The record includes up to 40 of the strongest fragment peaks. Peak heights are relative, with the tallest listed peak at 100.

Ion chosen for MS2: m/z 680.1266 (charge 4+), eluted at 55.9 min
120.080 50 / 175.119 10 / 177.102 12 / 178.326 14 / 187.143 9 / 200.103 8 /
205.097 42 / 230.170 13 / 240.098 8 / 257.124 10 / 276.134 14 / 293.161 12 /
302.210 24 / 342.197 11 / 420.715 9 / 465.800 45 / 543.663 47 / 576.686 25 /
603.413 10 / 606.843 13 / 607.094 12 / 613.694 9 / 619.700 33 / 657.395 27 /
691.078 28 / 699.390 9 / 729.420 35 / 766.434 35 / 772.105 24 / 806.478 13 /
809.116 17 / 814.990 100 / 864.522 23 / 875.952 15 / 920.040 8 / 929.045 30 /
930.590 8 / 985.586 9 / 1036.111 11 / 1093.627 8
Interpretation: FGAQQDTIEVPEK(+229.16)DLVDK(+229.16)AR
Confidence in the match: 99%
Next best: none
Molecular formula: C114[13C]8H199N29[15N]2O38 | Calculated monoisotopic mass: 2716.4801 Da | Mass error: -1.0 ppm | Explained intensity: 81% | Protein match: DNA replication licensing factor MCM2 (MCM2, P49736) | Observed mass: 2716.477 Da | Order taken from the database: F1-G2, P11-D14, L15-D17, K18-A19
Fragment annotation: 120.08 -> imm F | 175.12 -> y1 | 177.10 -> a2 | 200.10 -> internal AQ | 205.10 -> b2 | 230.17 -> whole tag | 257.12 -> internal QQ | 276.13 -> b3 | 302.21 -> y3++ | 465.80 -> y6++ | 543.66 -> y10+++ | 576.69 -> y11+++ | 603.41 -> y3 | 619.70 -> y12+++ | 657.40 -> y13+++ | 691.08 -> y14+++ | 699.39 -> internal PEK(+229.16)D | 729.42 -> y15+++ | 772.11 -> y16+++ | 806.48 -> y10-NH3++ | 814.99 -> y10++ | 864.52 -> y11++ | 920.04 -> y12-H2O++ | 929.05 -> y12++ | 930.59 -> y6 | 985.59 -> y13++ | 1036.11 -> y14++ | 1093.63 -> y15++

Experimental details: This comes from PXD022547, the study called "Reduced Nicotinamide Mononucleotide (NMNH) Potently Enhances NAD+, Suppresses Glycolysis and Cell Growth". Material from Homo sapiens was analysed. The sample: material: cultured cells. The digest was prepared with trypsin. Fragmentation: HCD; instrument: Orbitrap Fusion Lumos.